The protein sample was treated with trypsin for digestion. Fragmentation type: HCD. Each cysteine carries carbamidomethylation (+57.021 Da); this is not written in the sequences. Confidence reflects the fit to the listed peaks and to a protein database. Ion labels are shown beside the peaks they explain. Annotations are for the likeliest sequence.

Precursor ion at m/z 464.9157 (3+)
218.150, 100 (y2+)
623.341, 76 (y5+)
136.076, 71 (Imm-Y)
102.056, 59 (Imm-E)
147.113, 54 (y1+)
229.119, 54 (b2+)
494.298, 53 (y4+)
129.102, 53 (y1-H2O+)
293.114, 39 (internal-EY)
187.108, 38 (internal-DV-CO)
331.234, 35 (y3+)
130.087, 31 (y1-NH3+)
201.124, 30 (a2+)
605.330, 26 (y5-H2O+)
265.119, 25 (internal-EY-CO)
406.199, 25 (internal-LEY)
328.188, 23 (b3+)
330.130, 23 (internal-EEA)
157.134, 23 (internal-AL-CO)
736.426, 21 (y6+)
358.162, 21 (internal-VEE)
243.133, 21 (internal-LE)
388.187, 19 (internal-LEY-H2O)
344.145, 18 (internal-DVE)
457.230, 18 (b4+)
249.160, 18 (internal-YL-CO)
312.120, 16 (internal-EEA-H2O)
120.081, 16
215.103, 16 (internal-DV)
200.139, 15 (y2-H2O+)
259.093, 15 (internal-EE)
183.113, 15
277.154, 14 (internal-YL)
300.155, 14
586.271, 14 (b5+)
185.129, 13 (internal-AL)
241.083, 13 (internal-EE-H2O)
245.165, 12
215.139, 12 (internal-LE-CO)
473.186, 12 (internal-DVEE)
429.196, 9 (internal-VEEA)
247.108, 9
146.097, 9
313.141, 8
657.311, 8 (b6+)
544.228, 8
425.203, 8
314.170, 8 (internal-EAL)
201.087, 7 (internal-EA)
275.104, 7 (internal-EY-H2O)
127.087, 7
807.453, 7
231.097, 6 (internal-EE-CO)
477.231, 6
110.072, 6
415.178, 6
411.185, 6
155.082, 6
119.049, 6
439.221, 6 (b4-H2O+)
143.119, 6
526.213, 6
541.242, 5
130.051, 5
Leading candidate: LDVEEALEYLAK
Estimated probability: 99%
Modifications: none | Formula: C63H101N13O22 | Matched intensity: 87% | Cleavages seen: 10 of 11 | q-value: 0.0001 | Neutral mass: 1391.725 Da | Residues the ladder does not order: L1-D2